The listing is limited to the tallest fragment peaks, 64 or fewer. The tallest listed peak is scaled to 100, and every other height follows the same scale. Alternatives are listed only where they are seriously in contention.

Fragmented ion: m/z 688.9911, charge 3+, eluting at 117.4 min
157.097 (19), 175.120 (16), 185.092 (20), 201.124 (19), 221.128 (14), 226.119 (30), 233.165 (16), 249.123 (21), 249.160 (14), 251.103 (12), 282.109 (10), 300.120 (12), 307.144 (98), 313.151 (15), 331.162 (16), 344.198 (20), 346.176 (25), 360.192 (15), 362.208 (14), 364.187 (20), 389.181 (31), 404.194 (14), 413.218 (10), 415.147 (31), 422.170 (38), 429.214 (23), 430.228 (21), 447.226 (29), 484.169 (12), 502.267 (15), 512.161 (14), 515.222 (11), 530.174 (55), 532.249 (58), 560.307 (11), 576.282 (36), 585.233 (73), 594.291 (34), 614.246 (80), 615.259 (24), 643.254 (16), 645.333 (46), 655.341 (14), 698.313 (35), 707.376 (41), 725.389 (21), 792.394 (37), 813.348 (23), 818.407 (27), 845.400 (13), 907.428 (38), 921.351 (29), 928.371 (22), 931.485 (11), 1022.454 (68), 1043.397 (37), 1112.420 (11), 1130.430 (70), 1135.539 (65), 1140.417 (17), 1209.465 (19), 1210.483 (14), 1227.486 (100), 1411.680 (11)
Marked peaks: y(2) +C[+57.0215]K at 307.14 | y(3) +D at 422.17 | y(4) +Y at 585.23 | y(5) +I at 698.31 | y(6) +D at 813.35 | y(7) +D at 928.37 | y(8) +D at 1043.40 | y(9) +S at 1130.43 | y(10) +P at 1227.49 | y(10)^2 at 614.25 | b(2) +LS at 201.12 | b(3) +Y at 364.19 | b(6) +LTF at 725.39 | y(9)-18 at 1112.42 | y(10)-18 at 1209.47 | b(3)-18 at 346.18 | b(5)-18 at 560.31 | b(6)-18 at 707.38 | internal PS-28 at 157.10 | internal PS at 185.09 | internal TF-28 at 221.13 | internal TF at 249.12 | internal SY at 251.10 | internal PSD-18 at 282.11 | internal PSD at 300.12 | internal LTF-18 at 344.20 | internal LTF at 362.21 | internal PSDD at 415.15 | internal PSDDD at 530.17 | internal PSDDDI at 643.25
Candidate sequences: {"LSYLTFIPSDDDIYDC[+57.0215]K": "99%"}
Modifications: carbamidomethylation on C16
Precursor mass error: +5.7 ppm
Backbone bonds with an ion: 12 of 16
Residues whose order the peaks leave open: L1-S2, L4-F6, C16-K17
Apparently also in the isolation window: TTQVPQYILDDFIQNDR, 3+, precursor 689.35. Ions: y(1) at 175.12 | b(3) at 331.16 | b(4) at 430.23 | y(4) at 532.25 | y(5) at 645.33 | b(6) at 655.34 | b(7) at 818.41 | y(7) at 907.43 | b(8) at 931.49 | y(8) at 1022.45 | y(9) at 1135.54 | y(11) at 1411.68

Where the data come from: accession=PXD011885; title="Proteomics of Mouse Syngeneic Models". Organism: Mus musculus. Conditions of this sample: strain: A20; tumor type: B cell lymphoma; extract: membrane-enriched fraction. The enzyme used for digestion was trypsin. Instrument: Q Exactive, HCD.